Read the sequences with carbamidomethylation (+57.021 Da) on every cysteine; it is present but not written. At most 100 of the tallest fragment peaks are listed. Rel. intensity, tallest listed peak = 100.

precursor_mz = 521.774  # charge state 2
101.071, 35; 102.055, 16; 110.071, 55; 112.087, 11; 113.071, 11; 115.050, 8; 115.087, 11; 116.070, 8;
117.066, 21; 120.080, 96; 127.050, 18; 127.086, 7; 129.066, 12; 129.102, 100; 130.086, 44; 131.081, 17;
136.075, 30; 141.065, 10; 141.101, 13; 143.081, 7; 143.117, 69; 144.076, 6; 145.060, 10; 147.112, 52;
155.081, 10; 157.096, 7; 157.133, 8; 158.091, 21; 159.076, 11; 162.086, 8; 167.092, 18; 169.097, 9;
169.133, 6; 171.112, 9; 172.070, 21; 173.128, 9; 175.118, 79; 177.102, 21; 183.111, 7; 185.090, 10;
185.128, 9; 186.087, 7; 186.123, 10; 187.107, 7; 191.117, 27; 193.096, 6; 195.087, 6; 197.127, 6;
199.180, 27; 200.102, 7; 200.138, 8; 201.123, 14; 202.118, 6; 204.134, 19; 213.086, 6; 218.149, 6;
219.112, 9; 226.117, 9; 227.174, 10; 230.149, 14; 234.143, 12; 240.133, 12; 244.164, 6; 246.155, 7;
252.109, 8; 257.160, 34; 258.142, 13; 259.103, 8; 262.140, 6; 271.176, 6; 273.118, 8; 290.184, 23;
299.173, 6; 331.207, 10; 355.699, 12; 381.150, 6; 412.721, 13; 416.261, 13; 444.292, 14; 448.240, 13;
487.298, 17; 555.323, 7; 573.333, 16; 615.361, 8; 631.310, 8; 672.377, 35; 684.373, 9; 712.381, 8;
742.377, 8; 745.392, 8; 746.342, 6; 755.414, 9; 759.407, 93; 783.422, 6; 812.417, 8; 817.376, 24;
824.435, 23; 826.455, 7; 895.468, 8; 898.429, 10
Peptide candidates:
#1 FAGGHEIGVR (confidence 99%)
Mods: none; Chemical formula: C46H71N15O13; Calculated mass: 1041.5356 Da; Share of listed intensity explained: 29%; Cleavages seen: 7 of 9; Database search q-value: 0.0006; Neutral mass: 1041.533 Da; Order taken from the database: G8-V9
Assignments: 175.118 y1, 331.207 y3, 444.292 y4, 573.333 y5, 355.699 y6++, 824.435 y8, 412.721 y8++, 895.468 y9, 448.240 y9++, 219.112 b2, 158.091 y1-NH3, 257.160 y2-NH3, 555.323 y5-H2O, 191.117 a2, 186.087 int(AGG), 252.109 int(GGH), 381.150 int(GGHE), 102.055 immonium E, 110.071 immonium H, 112.087 immonium R-NH3, 120.080 immonium F

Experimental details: Digestion was done with trypsin. Instrument: Q Exactive HF; fragmentation: HCD.